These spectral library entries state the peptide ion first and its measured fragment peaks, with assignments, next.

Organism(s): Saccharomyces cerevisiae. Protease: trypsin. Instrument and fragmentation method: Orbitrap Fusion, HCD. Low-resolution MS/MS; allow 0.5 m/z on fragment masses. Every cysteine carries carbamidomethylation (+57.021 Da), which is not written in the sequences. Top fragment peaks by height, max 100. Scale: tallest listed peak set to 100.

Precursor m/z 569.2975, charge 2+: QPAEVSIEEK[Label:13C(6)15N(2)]
120.07   2%
136.03   2%
137.19   8% [y_1-H2O]
155.03   7% [y_1]
173.08   5%
180.21   1%
181.07   5%
183.01   1%
187.07   1%
199.10   2%
201.05   19%
202.05   2%
208.10   5% [b_2-H2O]
209.09   10% [b_2-NH3]
210.01   7%
212.08   2%
221.06   1%
229.06   1%
230.11   3%
233.11   2%
248.12   2%
250.97   1%
252.07   5%
253.16   1%
254.07   1%
264.04   1%
266.13   8% [y_2-H2O]
266.91   1%
282.09   2%
283.19   2%
284.18   10% [y_2]
298.05   2%
300.05   3%
314.81   4%
345.26   2%
361.98   6%
363.90   2%
369.06   2%
381.14   5%
388.35   4%
389.22   3%
395.20   6% [y_3-H2O]
396.06   1% [y_3-H2O isotope]
408.11   1%
409.11   12% [b_4-NH3]
410.09   2% [b_4-NH3 isotope]
413.18   8% [y_3]
414.78   1%
415.91   4%
420.24   1%
439.38   1%
447.80   2%
456.30   3%
459.14   2%
462.18   2%
480.27   3%
505.27   3% [y_9++]
508.25   3%
512.46   1%
526.26   5% [y_4]
529.18   2%
537.71   2%
541.16   2%
542.18   2%
551.51   3%
555.25   1%
560.41   100% [precursor-H2O++]
561.42   3%
563.50   2%
587.27   2%
594.30   2% [b_6-H2O]
595.29   3%
612.31   3% [b_6]
613.26   24% [y_5]
614.30   7% [y_5 isotope]
689.33   1%
690.32   2%
707.26   3% [b_7-H2O]
708.24   2% [b_7-H2O isotope]
711.46   1%
712.32   19% [y_6]
713.30   6% [y_6 isotope]
758.37   1%
773.32   1%
775.37   4%
776.41   3%
808.35   1%
823.45   3% [y_7-H2O]
836.40   8% [b_8-H2O]
837.38   4%
841.33   4% [y_7]
842.45   2% [y_7 isotope]
876.42   2%
877.40   1%
911.49   1%
912.43   11% [y_8]
913.46   5% [y_8 isotope]
938.43   1%
965.46   3% [b_9-H2O]
966.37   3%
Certainty: 99%

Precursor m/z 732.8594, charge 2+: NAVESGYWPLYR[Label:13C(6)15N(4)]
120.12   41%
129.05   31%
129.99   20%
136.05   46% [imm Y]
137.02   27%
143.06   42%
155.04   24%
157.07   20%
158.02   41% [a_2]
158.99   31%
169.07   60% [b_2-NH3]
171.03   30%
173.06   30%
183.04   18%
185.10   59% [y_1]
186.09   37%
187.09   39%
200.19   28%
201.07   44%
203.10   20%
209.99   35%
215.12   26%
217.12   78%
221.05   59%
226.05   20%
228.11   47%
229.05   30%
235.04   21%
243.06   36%
244.07   22%
245.05   61%
249.13   59%
261.08   23%
277.07   19%
285.10   59% [b_3]
286.01   35%
301.02   27%
313.08   22%
316.10   79%
341.16   32%
348.17   21% [y_2]
414.19   24% [b_4]
429.29   21%
468.25   21%
471.10   18%
472.40   25%
473.17   100% [a_5]
475.14   17%
485.50   20%
486.32   20%
501.27   20% [b_5]
540.13   20%
555.12   18%
558.24   37% [b_6 or y_4]
559.30   24%
574.32   24%
577.88   22%
590.17   20%
617.26   31%
628.30   19%
631.60   20%
651.43   18%
659.24   22%
661.31   21%
675.12   20%
676.16   20%
711.37   18%
716.36   24%
717.21   23%
718.41   19%
725.03   29%
742.23   18%
744.31   26% [y_5]
745.27   26%
746.31   21%
770.36   28%
779.74   21%
785.59   24%
787.49   19%
814.26   22%
827.35   17%
830.52   21%
849.24   18%
855.54   18%
857.63   19%
875.37   35%
876.38   26%
883.45   18%
885.24   19%
910.32   18%
942.64   18%
964.51   20% [y_7]
965.46   28%
995.52   19%
1034.43   19% [y_8-NH3]
1038.41   46%
1051.48   43% [y_8]
1052.50   39%
1104.45   21%
1180.50   22% [y_9]
Certainty: 99%

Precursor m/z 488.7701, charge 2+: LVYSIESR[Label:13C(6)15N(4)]
120.08   14%
129.14   5%
130.02   5%
131.03   2%
132.99   3%
136.02   37% [imm Y]
137.01   7%
143.07   4%
147.00   5%
155.03   4%
157.03   2%
159.07   10%
165.98   2%
167.06   4% [y_1-H2O]
173.10   5%
175.03   3%
183.03   3%
185.09   84% [y_1 or a_2]
186.13   13%
187.02   4%
199.06   3%
201.13   6%
207.12   3%
212.10   3%
213.10   29% [b_2]
214.17   5%
215.16   4%
223.05   6%
227.14   3%
229.10   4%
233.13   3%
235.04   5%
237.12   4%
242.14   3%
244.07   3%
246.10   3%
248.17   3%
251.03   5%
254.09   5% [y_2-H2O]
263.02   4%
272.10   17% [y_2]
273.10   3%
283.17   3%
284.07   3%
285.02   3%
288.03   2%
296.08   3%
303.10   3%
330.19   3%
332.12   3%
336.15   3%
342.07   3%
346.03   4%
355.18   2%
369.14   3%
373.13   3%
378.90   2%
382.79   9% [y_6++]
383.92   4%
400.08   3%
401.09   9% [y_3]
402.18   3% [y_3 isotope]
405.21   4%
409.20   2%
423.51   3%
431.18   3%
441.87   3%
457.11   2%
462.24   3%
466.12   2%
470.00   3%
514.32   14% [y_4]
515.26   4% [y_4 isotope]
523.21   3%
556.42   2%
570.31   2%
576.20   3% [b_5]
577.24   4%
600.38   2%
601.27   36% [y_5]
602.27   13% [y_5 isotope]
614.41   6%
627.45   3%
660.33   3%
684.33   3%
689.26   3%
690.17   3%
727.37   4%
746.34   6% [y_6-H2O]
747.25   3%
763.47   3%
764.36   100% [y_6]
765.36   39% [y_6 isotope]
766.33   3%
791.36   3%
814.36   4%
830.55   2%
862.43   3%
863.39   10% [y_7]
864.43   6% [y_7 isotope]
Certainty: 99%

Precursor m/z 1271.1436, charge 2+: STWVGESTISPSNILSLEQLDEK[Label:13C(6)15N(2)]
137.11   37% [y_1-H2O]
137.98   17%
158.91   77% [imm W]
185.07   38%
199.08   16%
211.18   23%
244.16   24%
244.87   25%
261.10   37%
266.02   16%
270.92   16%
274.17   35%
284.18   30% [y_2]
286.19   16%
290.01   18%
312.16   17%
340.05   23%
347.01   17%
357.10   100% [b_3-H2O]
358.07   22% [b_3-H2O isotope]
369.28   20%
375.16   70% [b_3]
383.17   17%
386.08   17%
398.07   20%
399.02   55% [y_3]
400.36   20%
413.43   29%
444.31   24%
445.07   20%
446.29   27% [a_4]
456.10   46%
459.00   22%
474.22   40% [b_4]
499.15   19%
508.20   17%
512.13   17% [y_4]
515.21   19%
523.88   16%
525.29   22%
528.13   22%
531.18   17% [b_5]
539.42   18%
542.00   20%
543.17   22%
544.37   17%
557.34   18%
559.08   24%
577.24   17%
612.46   23%
622.14   30%
624.09   19%
625.18   18%
630.71   20%
638.21   16%
640.34   31% [y_5]
653.19   21%
657.10   16%
660.29   36% [b_6]
667.31   18%
686.53   23%
698.58   17%
702.44   34%
711.25   34%
729.71   24%
747.33   30% [b_7]
750.60   17%
755.21   23%
769.24   36% [y_6]
786.55   32%
793.77   17%
795.53   18%
811.26   28%
812.42   22%
813.41   30%
823.40   16%
856.43   18%
862.43   16%
908.44   22%
910.51   19%
924.62   27%
925.40   16%
926.58   16%
943.53   21% [b_9-H2O]
944.36   16%
945.35   24%
951.15   25%
966.69   27%
969.54   42% [y_8]
970.54   50%
971.32   28%
976.71   21%
993.28   17%
1001.64   22%
1066.79   18%
1068.31   16%
1082.48   22% [y_9]
1083.52   39%
1119.06   16%
1581.75   18%
Certainty: 99%

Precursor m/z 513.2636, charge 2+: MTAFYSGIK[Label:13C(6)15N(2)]
119.96   37% [imm F]
135.03   16%
135.97   52% [imm Y]
137.06   58% [y_1-H2O]
143.08   24%
150.97   24%
155.03   42% [y_1]
157.02   18%
159.04   16%
160.05   87%
171.05   20%
173.05   20%
175.11   17%
183.08   30%
185.09   31%
187.11   22%
197.08   15%
199.10   66%
200.13   36%
201.10   33%
205.07   58% [a_2]
210.06   29%
211.08   17%
212.10   14%
215.07   49% [b_2-H2O]
219.05   26%
227.11   27%
228.07   42%
228.99   19%
230.14   17%
233.08   53% [b_2]
235.08   16%
242.12   15%
254.16   22%
268.20   15% [y_2]
272.18   17%
286.06   34% [b_3-H2O]
287.05   15%
295.12   15%
299.07   15%
309.16   27%
313.13   39%
325.10   23% [y_3]
349.14   16%
358.10   21%
361.84   24% [y_6++]
362.98   16%
385.32   26%
404.80   25%
412.26   45% [y_4]
428.29   34%
437.10   47%
447.40   23%
448.31   21%
449.18   15%
450.17   16%
452.06   15%
456.43   19%
457.27   19%
480.15   15%
481.30   17%
482.41   18%
483.23   23%
484.25   18%
494.31   31%
495.19   26%
496.07   17%
497.10   15%
498.19   25%
504.52   31% [precursor-H2O++]
527.25   16%
575.30   40% [y_5]
576.28   19% [y_5 isotope]
580.39   16%
606.54   28%
607.33   27%
608.28   18%
609.33   17%
611.36   44%
612.31   21%
628.40   17%
644.15   16%
645.31   15%
655.33   32%
679.56   21%
685.32   56%
686.34   25%
697.29   16%
698.37   16%
722.39   56% [y_6]
723.29   19% [y_6 isotope]
793.41   100% [y_7]
794.43   50% [y_7 isotope]
798.37   63%
799.36   39%
855.43   16%
894.43   63% [y_8]
895.49   49%
912.51   19%
913.49   16%
Certainty: 99%

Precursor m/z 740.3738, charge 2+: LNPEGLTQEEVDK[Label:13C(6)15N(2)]
120.04   3%
129.10   19%
134.99   4%
136.11   3%
137.08   5% [y_1-H2O]
150.95   3%
155.09   6% [y_1]
156.92   5%
175.08   3%
183.08   10%
184.03   3%
185.11   4%
187.08   3%
199.07   10%
200.05   6%
210.04   12% [b_2-H2O]
211.10   10%
212.07   4%
215.11   4%
227.04   12%
228.08   17% [b_2]
229.05   3%
230.07   3%
270.08   5% [y_2]
281.01   4%
284.07   5%
298.25   3%
299.11   4%
302.99   11%
313.20   3%
341.08   4%
343.94   3%
345.02   4%
355.00   3%
358.99   3%
362.02   33%
363.01   6%
363.97   3%
369.17   8% [y_3]
388.23   4%
393.68   3%
397.28   3%
398.09   2%
410.28   3%
437.18   3% [b_4-NH3]
480.36   3%
494.25   4% [b_5-NH3]
496.31   4%
498.28   7% [y_4]
499.09   3% [y_4 isotope]
536.00   2%
559.41   2%
572.93   3%
576.45   3%
589.56   3%
617.88   10% [y_11-H2O++]
619.02   3%
626.16   3%
627.04   100% [y_11++]
633.75   3%
644.94   2%
683.89   3%
695.52   3%
701.07   2%
722.40   3%
723.40   4%
731.27   5%
734.45   4%
755.36   5% [y_6]
765.46   3%
782.29   4%
809.74   4%
813.97   4%
829.49   3%
837.77   5%
838.38   7% [y_7-H2O]
840.87   3%
849.47   5%
850.27   3%
851.36   3%
856.39   10% [y_7]
857.41   4% [y_7 isotope]
860.51   2%
872.50   4%
881.59   43%
882.37   6%
884.02   3%
910.35   3%
932.41   3%
959.75   36%
969.41   3% [y_8]
994.81   3%
997.45   3%
1026.51   21% [y_9]
1027.49   10% [y_9 isotope]
1098.49   3%
1099.49   3%
1117.50   3%
1118.44   4%
1155.56   3% [y_10]
Certainty: 99%